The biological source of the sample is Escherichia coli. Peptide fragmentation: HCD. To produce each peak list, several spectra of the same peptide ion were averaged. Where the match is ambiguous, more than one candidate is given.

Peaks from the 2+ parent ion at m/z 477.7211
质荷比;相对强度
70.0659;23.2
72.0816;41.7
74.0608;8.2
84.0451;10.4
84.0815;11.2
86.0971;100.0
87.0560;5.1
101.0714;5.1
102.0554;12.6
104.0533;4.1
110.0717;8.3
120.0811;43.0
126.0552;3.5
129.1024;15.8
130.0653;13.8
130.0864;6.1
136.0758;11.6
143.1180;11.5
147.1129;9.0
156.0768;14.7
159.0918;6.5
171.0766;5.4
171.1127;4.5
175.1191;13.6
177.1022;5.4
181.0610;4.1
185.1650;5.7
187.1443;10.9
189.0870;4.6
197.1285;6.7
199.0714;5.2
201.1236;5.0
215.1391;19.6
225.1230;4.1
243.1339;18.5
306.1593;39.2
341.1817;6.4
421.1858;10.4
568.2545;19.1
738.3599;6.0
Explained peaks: 175.1191: y1 +R | 306.1593: y2 +M | 421.1858: y3 +D | 568.2545: y4 +F | 738.3599: y6 +GI | 199.0714: b2-H2O | 102.0554: a1 | 189.0870: a2 | 143.1180: GI-CO internal | 171.1127: GI internal | 84.0451: E-H2O immonium | 86.0971: L/I immonium | 104.0533: M immonium | 120.0811: F immonium
Potential peptides:
1. ESGIFDMR, 50%
2. ESGLFDMR, 50%